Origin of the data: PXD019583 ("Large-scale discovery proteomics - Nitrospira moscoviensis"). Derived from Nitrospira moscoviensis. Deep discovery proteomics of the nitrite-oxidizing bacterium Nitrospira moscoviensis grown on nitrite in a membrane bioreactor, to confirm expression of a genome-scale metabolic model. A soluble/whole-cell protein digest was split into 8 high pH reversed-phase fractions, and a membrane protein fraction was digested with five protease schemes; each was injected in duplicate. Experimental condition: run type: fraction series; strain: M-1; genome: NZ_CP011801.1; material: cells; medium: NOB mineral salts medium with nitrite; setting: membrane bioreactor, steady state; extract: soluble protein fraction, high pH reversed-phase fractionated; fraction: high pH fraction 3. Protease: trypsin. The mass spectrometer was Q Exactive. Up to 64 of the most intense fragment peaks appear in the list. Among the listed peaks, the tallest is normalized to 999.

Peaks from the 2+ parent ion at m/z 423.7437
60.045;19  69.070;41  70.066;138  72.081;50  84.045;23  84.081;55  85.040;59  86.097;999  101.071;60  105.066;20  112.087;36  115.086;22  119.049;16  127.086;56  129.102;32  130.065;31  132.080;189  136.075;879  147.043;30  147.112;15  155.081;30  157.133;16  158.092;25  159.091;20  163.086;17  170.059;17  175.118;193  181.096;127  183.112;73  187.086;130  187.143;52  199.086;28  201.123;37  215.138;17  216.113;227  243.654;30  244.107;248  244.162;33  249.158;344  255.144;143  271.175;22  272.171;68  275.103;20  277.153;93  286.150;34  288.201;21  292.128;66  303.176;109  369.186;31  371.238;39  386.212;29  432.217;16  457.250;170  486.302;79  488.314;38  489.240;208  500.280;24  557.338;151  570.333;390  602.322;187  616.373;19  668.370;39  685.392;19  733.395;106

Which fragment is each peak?
175.118,y1+
272.171,y2+
386.212,y3+
457.250,y4+
570.333,y5+
733.395,y6+
277.153,b2+
158.092,y1-NH3+
255.144,y2-NH3+
369.186,y3-NH3+
249.158,a2+
70.066,immonium P
86.097,immonium L/I
112.087,immonium R-NH3
136.075,immonium Y

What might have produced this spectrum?
IYLANPR
Confidence: near certain, 99%